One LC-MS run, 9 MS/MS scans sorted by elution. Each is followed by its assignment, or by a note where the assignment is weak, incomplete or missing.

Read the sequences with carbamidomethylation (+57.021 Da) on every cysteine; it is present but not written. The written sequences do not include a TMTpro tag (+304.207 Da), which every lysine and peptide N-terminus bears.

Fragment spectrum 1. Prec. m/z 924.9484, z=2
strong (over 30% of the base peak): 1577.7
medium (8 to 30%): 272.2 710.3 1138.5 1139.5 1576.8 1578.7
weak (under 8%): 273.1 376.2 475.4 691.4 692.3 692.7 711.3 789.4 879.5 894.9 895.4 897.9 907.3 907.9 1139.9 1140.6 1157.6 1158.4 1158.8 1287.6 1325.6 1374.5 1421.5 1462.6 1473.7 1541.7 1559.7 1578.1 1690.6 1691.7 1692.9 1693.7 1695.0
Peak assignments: 272.2 (y2); 710.3 (y5); 376.2 (b1); 475.4 (b2); 691.4 (b4); 879.5 (b6); 1138.5 (b9); 1576.8 (b12); 1139.5 (y10-H2O); 1559.7 (b12-NH3)
Rank 1: AVSESTGSDWHDPR with an M+1 precursor
Probability correct: 0.90
Close rivals: none found
Mods: only the fixed ones; Chemical formula: C72[13C]7H119N21[15N]2O28; Explained intensity: 32%; Cleavages seen: 6 of 13; Neutral mass: 1847.882 Da (M+1 peak); Order not shown by the fragments: S3-E4, S5-T6, G7-D9, W10-D12, P13-R14

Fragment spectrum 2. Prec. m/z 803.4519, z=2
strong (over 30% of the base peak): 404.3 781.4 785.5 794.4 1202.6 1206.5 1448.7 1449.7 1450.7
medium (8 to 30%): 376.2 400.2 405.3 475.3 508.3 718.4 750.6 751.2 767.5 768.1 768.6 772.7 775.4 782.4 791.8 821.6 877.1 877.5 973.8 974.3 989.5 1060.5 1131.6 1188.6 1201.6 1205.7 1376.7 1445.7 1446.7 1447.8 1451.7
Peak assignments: 400.2 (y4); 1201.6 (y13); 404.3 (b1); 475.3 (b2); 718.4 (b5); 989.5 (b8); 1205.7 (b10); 376.2 (a1); 794.4 (parent-H2O^2+); 405.3 (b1 isotope)
Rank 1: VAAATLTGSEPAGR with an M+1 precursor
Probability correct: 0.60
Close rivals: none found
Neutral mass: 1604.889 Da (M+1 peak)

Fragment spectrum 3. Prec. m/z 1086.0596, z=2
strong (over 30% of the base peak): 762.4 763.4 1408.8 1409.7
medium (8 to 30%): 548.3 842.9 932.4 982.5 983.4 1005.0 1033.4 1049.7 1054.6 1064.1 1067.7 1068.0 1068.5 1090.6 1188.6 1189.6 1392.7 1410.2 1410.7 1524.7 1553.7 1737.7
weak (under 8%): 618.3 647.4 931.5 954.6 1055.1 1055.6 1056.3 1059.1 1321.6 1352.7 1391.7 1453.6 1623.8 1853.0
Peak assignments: 618.3 (y6); 932.4 (y10); 1033.4 (y11); 1090.6 (y12); 1189.6 (y13); 1352.7 (y14); 1409.7 (y15); 1524.7 (y16); 1737.7 (y18); 548.3 (b2); 647.4 (b3); 762.4 (b4); 982.5 (b6); 1553.7 (b13); 1853.0 (b16); 1391.7 (y15-H2O); 1392.7 (y15-NH3); 954.6 (a6)
Rank 1: ENVDGYVGTGN(deam)AASVISGR
Probability correct: 0.90
Close rivals: none found
Mods: deamidation on N11; Chemical formula: C85[13C]7H148N24[15N]2O34; Explained intensity: 54%; Cleavages seen: 11 of 18; Neutral mass: 2170.105 Da; Order not shown by the fragments: G10-A13, S14-I16, S17-R19

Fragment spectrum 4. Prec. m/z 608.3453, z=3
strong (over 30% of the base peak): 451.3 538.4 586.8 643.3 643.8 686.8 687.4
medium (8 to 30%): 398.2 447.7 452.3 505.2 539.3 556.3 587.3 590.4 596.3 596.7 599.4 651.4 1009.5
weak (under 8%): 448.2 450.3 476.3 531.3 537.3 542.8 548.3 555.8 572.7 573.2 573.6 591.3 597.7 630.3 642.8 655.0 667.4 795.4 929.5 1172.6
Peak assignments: 451.3 (y1); 538.4 (y2); 651.4 (y3); 929.5 (y5); 596.3 (b3); 667.4 (b4); 795.4 (b6); 398.2 (b6^2+); 447.7 (b7^2+); 1009.5 (b8); 505.2 (b8^2+); 1172.6 (b9); 586.8 (b9^2+); 643.3 (b10^2+); 686.8 (b11^2+); 452.3 (y1 isotope); 539.3 (y2 isotope)
Rank 1: GYAAGAVDYISK
Probability correct: 0.99
Close rivals: none found
Mods: only the fixed ones; Chemical formula: C71[13C]14H133N15[15N]4O24; Explained intensity: 66%; Cleavages seen: 8 of 11; Neutral mass: 1822.014 Da; Order not shown by the fragments: G1-A3, G5-A6

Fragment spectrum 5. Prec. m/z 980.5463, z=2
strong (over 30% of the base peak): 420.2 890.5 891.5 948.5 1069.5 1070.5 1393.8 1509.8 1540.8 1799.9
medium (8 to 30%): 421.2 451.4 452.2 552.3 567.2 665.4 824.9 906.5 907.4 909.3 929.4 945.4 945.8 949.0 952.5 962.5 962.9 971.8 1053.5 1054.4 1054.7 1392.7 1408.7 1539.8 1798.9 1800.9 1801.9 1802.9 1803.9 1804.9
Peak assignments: 451.4 (y1); 552.3 (y2); 665.4 (y3); 890.5 (y5); 1053.5 (y6); 1392.7 (y9); 1539.8 (y10); 420.2 (b1); 567.2 (b2); 906.5 (b5); 1069.5 (b6); 971.8 (parent-NH3^2+); 421.2 (b1 isotope); 1054.4 (y6 isotope)
Rank 1: DFPNQYPQLTK with an M+1 precursor
Probability correct: 0.90
Close rivals: none found
Mods: only the fixed ones; Chemical formula: C78[13C]14H141N17[15N]4O25; Explained intensity: 35%; Cleavages seen: 7 of 10; Neutral mass: 1959.078 Da (M+1 peak); Order not shown by the fragments: P3-Q5, P7-Q8

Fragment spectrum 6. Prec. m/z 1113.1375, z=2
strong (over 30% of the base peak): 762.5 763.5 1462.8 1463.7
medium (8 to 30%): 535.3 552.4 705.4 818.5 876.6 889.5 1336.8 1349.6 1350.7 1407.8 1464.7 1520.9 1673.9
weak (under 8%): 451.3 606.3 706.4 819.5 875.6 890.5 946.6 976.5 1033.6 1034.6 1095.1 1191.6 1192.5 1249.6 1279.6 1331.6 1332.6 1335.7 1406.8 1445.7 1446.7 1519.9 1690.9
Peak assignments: 451.3 (y1); 552.4 (y2); 762.5 (y4); 875.6 (y5); 946.6 (y6); 1033.6 (y7); 1335.7 (y10); 1406.8 (y11); 1519.9 (y12); 535.3 (b2); 606.3 (b3); 705.4 (b4); 818.5 (b5); 889.5 (b6); 976.5 (b7); 1191.6 (b9); 1349.6 (b11); 1462.8 (b12); 1331.6 (b11-H2O); 1332.6 (b11-NH3); 1445.7 (b12-NH3); 706.4 (b4 isotope); 763.5 (y4 isotope); 819.5 (b5 isotope); 890.5 (b6 isotope); 1446.7 (b12-NH3 isotope)
Rank 1: DDAVLASNTSAIPITK with an M+1 precursor
Probability correct: 0.55
Close rivals: DDAVLASN(deam)TSAIPITK (prob. 0.45)
A deamidated peptide is hard to tell from a heavier isotope of the unmodified one.
Neutral mass: 2224.260 Da (M+1 peak)

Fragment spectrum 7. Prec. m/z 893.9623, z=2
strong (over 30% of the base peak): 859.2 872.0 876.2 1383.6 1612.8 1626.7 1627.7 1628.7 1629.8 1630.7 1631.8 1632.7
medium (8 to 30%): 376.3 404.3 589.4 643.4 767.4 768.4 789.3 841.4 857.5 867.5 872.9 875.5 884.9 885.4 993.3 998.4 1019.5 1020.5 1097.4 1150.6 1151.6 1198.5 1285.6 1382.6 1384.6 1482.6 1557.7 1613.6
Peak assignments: 998.4 (y8); 1097.4 (y9); 1198.5 (y10); 1383.6 (y12); 404.3 (b1); 589.4 (b3); 1019.5 (b7); 1150.6 (b8); 1612.8 (b12); 376.3 (a1); 884.9 (parent-H2O^2+); 1151.6 (b8 isotope); 1384.6 (y12 isotope); 1613.6 (b12 isotope)
Rank 1: VGQTVTEMFQ(deam)ADR
Probability correct: 0.60
Close rivals: none found
Neutral mass: 1785.910 Da

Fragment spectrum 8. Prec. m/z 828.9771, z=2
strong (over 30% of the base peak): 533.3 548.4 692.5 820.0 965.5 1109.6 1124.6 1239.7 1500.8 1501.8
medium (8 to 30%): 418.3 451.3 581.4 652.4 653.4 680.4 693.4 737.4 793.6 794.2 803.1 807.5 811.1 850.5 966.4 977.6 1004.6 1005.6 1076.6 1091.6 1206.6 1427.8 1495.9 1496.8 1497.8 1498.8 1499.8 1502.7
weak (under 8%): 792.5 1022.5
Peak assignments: 451.3 (y1); 548.4 (y2); 692.5 (y4); 807.5 (y5); 977.6 (y7); 1124.6 (y8); 1239.7 (y9); 418.3 (b1); 533.3 (b2); 680.4 (b3); 737.4 (b4); 850.5 (b5); 965.5 (b6); 1022.5 (b7); 1109.6 (b8); 1206.6 (b9); 1004.6 (b7-H2O); 1005.6 (b7-NH3); 1091.6 (b8-H2O); 652.4 (a3); 820.0 (parent-H2O^2+); 693.4 (y4 isotope); 966.4 (b6 isotope)
Rank 1: LN(deam)FGLDGSPK
Probability correct: 0.99
Close rivals: none found
Mods: deamidation on N2; Chemical formula: C63[13C]14H123N13[15N]4O22; Explained intensity: 69%; Cleavages seen: 9 of 9; Neutral mass: 1655.940 Da; Order not shown by the fragments: none

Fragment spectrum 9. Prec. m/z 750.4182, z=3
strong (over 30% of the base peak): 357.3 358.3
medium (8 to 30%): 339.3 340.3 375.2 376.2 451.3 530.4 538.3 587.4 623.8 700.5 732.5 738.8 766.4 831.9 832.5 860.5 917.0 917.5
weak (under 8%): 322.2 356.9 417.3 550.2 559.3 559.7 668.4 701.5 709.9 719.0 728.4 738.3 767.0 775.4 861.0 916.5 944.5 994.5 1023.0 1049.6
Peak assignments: 417.3 (y3); 530.4 (y4); 587.4 (y5); 700.5 (y6); 559.3 (b9^2+); 668.4 (b11^2+); 719.0 (b12^2+); 775.4 (b13^2+); 831.9 (b14^2+); 917.0 (b16^2+); 623.8 (b10-H2O^2+); 709.9 (b12-H2O^2+); 766.4 (b13-H2O^2+); 860.5 (b15^2+ or a7); 701.5 (y6 isotope)
Rank 1: ATGGPAEQTFATLIGLELR
Probability correct: 0.90
Close rivals: none found
Mods: only the fixed ones; Chemical formula: C94[13C]7H166N24[15N]2O31; Explained intensity: 28%; Cleavages seen: 7 of 18; Neutral mass: 2248.233 Da; Order not shown by the fragments: A1-T9, F10-A11, E17-R19

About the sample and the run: The sample comes from Streptomyces formicae. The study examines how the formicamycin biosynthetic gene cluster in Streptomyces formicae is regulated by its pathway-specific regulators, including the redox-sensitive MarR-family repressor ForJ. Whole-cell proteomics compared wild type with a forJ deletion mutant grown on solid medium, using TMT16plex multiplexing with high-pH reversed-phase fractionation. Conditions of this sample: material: whole-cell biomass; medium: SFM agar; time: 5 days growth. Enzyme used for proteolysis: trypsin. Fragmentation: CID; instrument: Orbitrap Eclipse. MS2 resolution: low (0.5 m/z tolerance).